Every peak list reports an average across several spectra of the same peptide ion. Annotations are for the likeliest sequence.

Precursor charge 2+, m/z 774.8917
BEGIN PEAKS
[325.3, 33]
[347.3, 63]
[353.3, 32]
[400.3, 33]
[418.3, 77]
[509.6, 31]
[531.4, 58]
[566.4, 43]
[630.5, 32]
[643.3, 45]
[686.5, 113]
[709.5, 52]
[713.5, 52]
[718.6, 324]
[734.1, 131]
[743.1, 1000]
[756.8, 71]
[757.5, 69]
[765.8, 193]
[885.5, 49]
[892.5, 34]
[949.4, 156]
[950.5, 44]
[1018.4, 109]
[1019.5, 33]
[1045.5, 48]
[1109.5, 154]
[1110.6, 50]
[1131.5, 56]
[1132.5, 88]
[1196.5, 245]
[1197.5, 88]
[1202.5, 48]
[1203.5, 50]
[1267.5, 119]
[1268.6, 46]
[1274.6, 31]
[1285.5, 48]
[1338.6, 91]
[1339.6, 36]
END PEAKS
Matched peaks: 347.3 [y3 +TVK]; 418.3 [y4 +A]; 531.4 [y5 +L]; 630.5 [y6 +V]; 892.5 [y8 +DM[+15.9949]]; 949.4 [y9 +G]; 1109.5 [y10 +C[+57.0215]]; 1196.5 [y11 +S]; 1267.5 [y12 +A]; 1338.6 [y13 +A]; 718.6 [y14++ +P]; 353.3 [b4]; 1018.4 [b10]; 1131.5 [b11 +L]; 1202.5 [b12 +A]; 400.3 [y4-H2O]; 1285.5 [b13-H2O]; 325.3 [a4]; 765.8 [parent-H2O++]; 950.5 [y9 isotope]; 1019.5 [b10 isotope]; 1110.6 [y10 isotope]; 1197.5 [y11 isotope]; 1268.6 [y12 isotope]; 1339.6 [y13 isotope]
Sequence: LPAASC[+57.0215]GDM[+15.9949]VLATVK (prob. 0.99)
Chemical formula: C65H113N17O22S2; Monoisotopic mass: 1547.7688 Da; Share of listed intensity explained: 54%; Cleavages seen: 11 of 14; Stretches of unproven order: D8-M9, T13-K15

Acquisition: The sample under study is from Schizosaccharomyces pombe. Precursor fragmentation: CID. Expect fragment mass errors of up to 0.5 m/z.